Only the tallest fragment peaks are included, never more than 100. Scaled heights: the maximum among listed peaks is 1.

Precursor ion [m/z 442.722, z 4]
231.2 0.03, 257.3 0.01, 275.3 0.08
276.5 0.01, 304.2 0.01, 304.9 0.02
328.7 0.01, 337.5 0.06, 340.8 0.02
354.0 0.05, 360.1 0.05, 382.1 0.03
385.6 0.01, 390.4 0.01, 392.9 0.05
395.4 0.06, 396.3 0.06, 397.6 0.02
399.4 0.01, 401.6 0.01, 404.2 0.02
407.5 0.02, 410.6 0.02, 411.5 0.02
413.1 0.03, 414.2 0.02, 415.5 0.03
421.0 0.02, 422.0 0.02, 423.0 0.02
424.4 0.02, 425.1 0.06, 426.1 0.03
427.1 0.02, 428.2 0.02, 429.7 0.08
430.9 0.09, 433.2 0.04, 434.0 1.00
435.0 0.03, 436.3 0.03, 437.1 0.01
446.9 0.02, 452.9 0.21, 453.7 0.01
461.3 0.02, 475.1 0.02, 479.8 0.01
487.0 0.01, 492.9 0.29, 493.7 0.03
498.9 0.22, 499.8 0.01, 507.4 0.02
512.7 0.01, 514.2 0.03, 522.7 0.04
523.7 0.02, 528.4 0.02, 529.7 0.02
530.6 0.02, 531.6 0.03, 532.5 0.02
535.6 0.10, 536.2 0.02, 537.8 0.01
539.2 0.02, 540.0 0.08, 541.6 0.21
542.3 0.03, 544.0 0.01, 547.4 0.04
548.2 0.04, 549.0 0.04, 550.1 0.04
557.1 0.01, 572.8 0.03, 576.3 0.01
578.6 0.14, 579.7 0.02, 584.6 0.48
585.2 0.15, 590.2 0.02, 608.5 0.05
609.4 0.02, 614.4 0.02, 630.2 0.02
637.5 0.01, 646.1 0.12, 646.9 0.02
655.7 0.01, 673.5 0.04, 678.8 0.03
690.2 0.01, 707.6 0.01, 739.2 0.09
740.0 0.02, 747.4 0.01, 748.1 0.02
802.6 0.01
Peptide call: QFHPDVNKEPDADKK
Confidence: very strong, 99%
PTMs: none; Molecular formula: C77H118N22O26; Calculated mass: 1766.8588 Da; Bonds covered: 4 of 14; Measured neutral mass: 1766.859 Da; Order not fixed by the main ion series: Q1-H3, P4-E9, P10-D11, A12-D13
Peak labels: y2+ at 275.3, b3+ at 413.1, y12+++ at 452.9, y4+ at 461.3, b13+++ at 498.9, b14+++ or y14-H2O+++ at 541.6, y6+ at 673.5

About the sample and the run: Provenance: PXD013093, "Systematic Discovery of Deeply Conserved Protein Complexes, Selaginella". The sample was prepared from Selaginella moellendorffii. The sample: run type: fraction series; material: green tissue; extract: native protein extract, size exclusion chromatography; fraction: SEC fraction 05. Peptides were generated by digestion with trypsin. The instrument in this experiment was Orbitrap Fusion Lumos. Fragment m/z values are accurate only to about 0.5.